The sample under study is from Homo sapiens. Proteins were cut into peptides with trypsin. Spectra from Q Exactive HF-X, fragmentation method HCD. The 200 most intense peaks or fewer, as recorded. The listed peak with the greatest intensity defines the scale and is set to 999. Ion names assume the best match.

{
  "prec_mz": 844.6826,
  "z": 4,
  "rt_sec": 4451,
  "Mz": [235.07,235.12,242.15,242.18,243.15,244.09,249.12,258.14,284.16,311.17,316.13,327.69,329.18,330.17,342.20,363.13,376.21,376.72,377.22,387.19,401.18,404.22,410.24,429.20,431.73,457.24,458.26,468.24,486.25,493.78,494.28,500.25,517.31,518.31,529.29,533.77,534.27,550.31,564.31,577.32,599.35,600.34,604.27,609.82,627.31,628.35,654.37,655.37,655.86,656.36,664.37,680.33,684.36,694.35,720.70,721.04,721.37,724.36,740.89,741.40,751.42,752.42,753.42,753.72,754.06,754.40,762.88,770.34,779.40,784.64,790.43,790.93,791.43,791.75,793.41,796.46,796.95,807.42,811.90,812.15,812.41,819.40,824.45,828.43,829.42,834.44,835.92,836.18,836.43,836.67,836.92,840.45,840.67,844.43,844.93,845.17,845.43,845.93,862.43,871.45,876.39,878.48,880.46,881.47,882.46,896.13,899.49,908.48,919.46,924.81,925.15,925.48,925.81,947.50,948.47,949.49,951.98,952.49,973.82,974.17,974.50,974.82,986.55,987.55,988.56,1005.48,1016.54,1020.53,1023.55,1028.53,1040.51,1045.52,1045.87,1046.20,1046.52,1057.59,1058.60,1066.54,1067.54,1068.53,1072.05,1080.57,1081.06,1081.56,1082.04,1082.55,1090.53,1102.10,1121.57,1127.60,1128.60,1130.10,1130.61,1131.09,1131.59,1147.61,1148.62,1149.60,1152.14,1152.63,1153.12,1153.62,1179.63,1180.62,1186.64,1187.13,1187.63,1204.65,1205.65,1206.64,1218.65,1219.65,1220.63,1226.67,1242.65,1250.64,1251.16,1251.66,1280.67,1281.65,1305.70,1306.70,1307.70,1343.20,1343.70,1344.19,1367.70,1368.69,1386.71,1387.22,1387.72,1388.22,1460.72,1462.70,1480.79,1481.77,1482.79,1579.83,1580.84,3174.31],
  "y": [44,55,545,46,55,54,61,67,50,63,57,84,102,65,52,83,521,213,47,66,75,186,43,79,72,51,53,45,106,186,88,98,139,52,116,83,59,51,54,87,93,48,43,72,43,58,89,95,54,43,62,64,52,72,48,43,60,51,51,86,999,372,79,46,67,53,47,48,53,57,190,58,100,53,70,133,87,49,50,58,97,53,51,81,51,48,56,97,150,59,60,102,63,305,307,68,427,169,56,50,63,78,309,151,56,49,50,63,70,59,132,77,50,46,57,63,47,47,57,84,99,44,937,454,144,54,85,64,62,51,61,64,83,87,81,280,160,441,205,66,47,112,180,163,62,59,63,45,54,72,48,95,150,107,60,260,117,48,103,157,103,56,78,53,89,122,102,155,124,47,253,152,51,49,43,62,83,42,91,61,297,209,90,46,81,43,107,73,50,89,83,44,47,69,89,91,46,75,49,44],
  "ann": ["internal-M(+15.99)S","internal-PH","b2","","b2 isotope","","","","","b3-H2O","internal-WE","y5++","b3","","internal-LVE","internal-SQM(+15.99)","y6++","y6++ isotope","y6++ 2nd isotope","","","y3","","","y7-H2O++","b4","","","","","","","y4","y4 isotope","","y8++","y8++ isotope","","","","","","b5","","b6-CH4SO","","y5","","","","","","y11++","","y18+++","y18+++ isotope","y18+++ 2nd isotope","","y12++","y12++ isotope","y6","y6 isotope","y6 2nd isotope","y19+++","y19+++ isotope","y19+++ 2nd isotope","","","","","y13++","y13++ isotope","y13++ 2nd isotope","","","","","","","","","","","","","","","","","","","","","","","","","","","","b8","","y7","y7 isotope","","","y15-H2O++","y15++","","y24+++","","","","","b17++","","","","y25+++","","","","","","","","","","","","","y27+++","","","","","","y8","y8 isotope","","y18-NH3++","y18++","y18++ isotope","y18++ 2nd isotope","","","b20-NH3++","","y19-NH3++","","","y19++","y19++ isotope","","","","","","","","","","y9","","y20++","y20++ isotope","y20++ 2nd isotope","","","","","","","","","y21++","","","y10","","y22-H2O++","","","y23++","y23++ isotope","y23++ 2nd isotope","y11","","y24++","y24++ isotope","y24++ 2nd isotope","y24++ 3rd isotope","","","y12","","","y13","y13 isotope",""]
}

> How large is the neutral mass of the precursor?
M = (m/z − 1.00728) × 4 = 3374.701 Da.

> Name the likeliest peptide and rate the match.
LQSQM(+15.99)SGQQLVEQSHVVLSTLWEPHITQR
P(correct): 99%
Probable second peptide in the scan: VETGVLKPGM(+15.99)VVTFAPVNVTTEVK, 3+, precursor 844.46. Ions: b3 330.17; b4 387.19; b5 486.25; y5 577.32; y9 986.55; y10 1057.59; y11 1204.65